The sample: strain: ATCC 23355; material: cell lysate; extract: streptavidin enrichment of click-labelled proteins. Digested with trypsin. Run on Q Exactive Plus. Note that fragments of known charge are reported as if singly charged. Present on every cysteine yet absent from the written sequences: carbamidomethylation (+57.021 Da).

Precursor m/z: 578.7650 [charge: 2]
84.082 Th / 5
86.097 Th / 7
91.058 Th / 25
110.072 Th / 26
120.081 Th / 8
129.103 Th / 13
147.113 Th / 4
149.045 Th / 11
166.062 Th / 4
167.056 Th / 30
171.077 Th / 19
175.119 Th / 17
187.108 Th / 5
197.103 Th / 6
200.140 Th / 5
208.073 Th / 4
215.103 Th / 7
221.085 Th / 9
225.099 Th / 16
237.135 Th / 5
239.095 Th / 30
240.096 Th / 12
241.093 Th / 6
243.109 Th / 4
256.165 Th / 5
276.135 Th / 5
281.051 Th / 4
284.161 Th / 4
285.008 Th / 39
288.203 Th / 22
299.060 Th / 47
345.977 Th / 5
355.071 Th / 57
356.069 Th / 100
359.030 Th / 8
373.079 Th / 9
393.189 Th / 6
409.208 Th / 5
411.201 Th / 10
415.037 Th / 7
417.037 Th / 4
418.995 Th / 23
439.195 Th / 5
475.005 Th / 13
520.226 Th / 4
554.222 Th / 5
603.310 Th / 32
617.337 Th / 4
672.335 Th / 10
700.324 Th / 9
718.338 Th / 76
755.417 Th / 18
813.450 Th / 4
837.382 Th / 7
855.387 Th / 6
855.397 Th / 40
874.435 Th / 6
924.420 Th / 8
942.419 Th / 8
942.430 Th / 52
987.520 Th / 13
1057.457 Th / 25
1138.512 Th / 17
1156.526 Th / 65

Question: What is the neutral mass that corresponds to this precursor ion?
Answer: It is 1155.515 Da, since (m/z − 1.00728) × 2 gives that value.

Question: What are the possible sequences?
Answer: VDSHN(+0.98)GEELR
Confidence in the match: 99%

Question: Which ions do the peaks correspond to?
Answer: 86.097: imm(L/I); 110.072: imm(H); 175.119: y1; 187.108: a2; 215.103: b2; 288.203: y2; 411.201: a4; 439.195: b4; 520.226: y9-H2O++; 554.222: b5; 603.310: y5; 700.324: y6-H2O; 718.338: y6; 837.382: y7-H2O; 855.397: y7; 924.420: y8-H2O; 942.430: y8; 1057.457: y9; 1156.526: precursor

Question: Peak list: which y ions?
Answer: y1, y2, y5, y6, y7, y8 and y9.

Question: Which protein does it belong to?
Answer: Phosphoribosylformylglycinamidine synthase (purL, A0AAW6NS04), residues 396 to 405 (not unique: other genes encoding it, 1).